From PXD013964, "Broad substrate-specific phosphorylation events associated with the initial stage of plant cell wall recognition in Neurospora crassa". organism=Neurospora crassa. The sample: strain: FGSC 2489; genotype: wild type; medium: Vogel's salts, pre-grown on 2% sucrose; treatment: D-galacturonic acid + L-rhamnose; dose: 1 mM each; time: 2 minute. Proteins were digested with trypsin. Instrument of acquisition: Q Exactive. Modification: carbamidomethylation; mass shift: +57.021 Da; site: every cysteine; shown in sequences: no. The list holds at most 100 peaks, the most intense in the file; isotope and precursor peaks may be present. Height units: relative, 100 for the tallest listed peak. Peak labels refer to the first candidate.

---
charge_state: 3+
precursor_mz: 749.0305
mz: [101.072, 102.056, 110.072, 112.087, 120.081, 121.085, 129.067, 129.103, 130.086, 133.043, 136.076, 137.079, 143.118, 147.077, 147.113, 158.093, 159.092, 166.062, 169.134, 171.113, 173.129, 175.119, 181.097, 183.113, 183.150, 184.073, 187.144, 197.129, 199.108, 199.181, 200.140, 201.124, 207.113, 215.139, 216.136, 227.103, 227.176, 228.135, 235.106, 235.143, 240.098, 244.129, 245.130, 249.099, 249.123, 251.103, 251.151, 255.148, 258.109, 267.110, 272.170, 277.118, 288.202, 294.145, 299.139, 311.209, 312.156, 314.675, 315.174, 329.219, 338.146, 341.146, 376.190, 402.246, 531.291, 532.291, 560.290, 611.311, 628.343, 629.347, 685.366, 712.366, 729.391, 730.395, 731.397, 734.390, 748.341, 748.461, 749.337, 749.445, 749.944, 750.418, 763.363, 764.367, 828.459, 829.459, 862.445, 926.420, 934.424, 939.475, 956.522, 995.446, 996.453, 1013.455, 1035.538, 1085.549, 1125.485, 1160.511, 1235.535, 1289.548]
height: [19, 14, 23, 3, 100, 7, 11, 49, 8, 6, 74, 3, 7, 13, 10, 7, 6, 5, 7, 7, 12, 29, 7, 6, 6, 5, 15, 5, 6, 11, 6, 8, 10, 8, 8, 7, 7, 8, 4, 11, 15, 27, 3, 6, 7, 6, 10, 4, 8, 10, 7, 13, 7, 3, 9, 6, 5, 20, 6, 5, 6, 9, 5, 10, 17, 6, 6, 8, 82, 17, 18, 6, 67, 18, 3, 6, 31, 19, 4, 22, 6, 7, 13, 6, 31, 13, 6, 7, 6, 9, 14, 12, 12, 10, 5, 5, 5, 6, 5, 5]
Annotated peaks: y1 +R at 175.119 | y2 +L at 288.202 | y3 +N at 402.246 | y4 +E at 531.291 | y5 +P at 628.343 | y5^2+ at 314.675 | y6 +T at 729.391 | y7 +V at 828.459 | y8 +Q at 956.522 | y9 +E at 1085.549 | b7 at 763.363 | b8 +Y at 926.420 | b9 +S at 1013.455 | b10 +F at 1160.511 | b11 +E at 1289.548 | y1-NH3 at 158.093 | y5-NH3 at 611.311 | y6-NH3 at 712.366 | y8-NH3 at 939.475 | b9-H2O at 995.446 | internal TP-CO at 171.113 | internal VT-CO at 173.129 | internal TP-H2O at 181.097 | internal VT-H2O at 183.113 | internal TP at 199.108 | internal QV-CO at 200.140 | internal VT at 201.124 | internal FS-CO at 207.113 | internal PE at 227.103 | internal QV at 228.135 | internal FS at 235.106 | internal EQ-H2O at 240.098 | internal FE-CO at 249.123 | internal YS at 251.103 | internal EQ at 258.109 | internal FE at 277.118 | internal PEN at 341.146 | imm Q at 101.072 | imm E at 102.056 | imm R-NH3 at 112.087 | imm F at 120.081 | imm Y at 136.076 | imm F M+1 at 121.085 | imm Y M+1 at 137.079 | y5^2+ M+1 at 315.174 | y4 M+1 at 532.291 | y5 M+1 at 629.347 | y6 M+1 at 730.395 | y6 M+2 at 731.397 | b7 M+1 at 764.367 | y7 M+1 at 829.459 | b9-H2O M+1 at 996.453
Proposed sequence: KVFSDADYSFEQVTPENLR (99%)
Mods: none | Molecular formula: C100H149N25O34 | Mass error: -0.1 ppm | Protein: Clustered mitochondria protein homolog (clu1, Q7RY84) | Protein positions: 839-857 | Taxon: Neurospora crassa | Observed mass: 2244.070 Da